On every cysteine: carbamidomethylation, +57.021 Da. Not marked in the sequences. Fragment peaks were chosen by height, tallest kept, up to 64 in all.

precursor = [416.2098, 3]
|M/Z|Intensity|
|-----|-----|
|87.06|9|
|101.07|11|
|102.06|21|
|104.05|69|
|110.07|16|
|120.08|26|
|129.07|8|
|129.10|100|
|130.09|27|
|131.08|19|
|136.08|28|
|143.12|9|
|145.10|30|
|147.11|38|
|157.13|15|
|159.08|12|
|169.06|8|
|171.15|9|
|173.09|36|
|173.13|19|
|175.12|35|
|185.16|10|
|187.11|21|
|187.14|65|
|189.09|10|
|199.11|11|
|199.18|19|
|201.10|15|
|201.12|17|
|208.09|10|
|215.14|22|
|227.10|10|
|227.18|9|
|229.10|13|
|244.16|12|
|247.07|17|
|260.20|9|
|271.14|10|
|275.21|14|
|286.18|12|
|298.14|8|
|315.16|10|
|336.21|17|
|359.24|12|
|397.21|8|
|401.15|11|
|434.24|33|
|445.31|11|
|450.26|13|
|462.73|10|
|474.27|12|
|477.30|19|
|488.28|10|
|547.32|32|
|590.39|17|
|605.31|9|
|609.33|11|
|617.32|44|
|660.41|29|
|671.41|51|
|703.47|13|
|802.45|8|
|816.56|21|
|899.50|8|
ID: MDTPMPEAVKK
Certainty: 99%
Chemical formula: C53H91N13O17S2
Mass error: -1.7 ppm
Share of listed intensity explained: 32%
Precursor neutral mass: 1245.608 Da
Stretches of unproven order: M1-D2, P6-E7, A8-V9
Assigned peaks:
* 102.06 = immonium E
* 104.05 = immonium M
* 129.10 = y1-H2O
* 130.09 = y1-NH3
* 147.11 = y1
* 247.07 = b2
* 275.21 = y2
* 298.14 = int. PEA
* 336.21 = y6²⁺
* 397.21 = int. PEAV
* 445.31 = y4
* 450.26 = y8²⁺
* 671.41 = y6
* 802.45 = y7
* 899.50 = y8

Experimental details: The digesting enzyme was trypsin.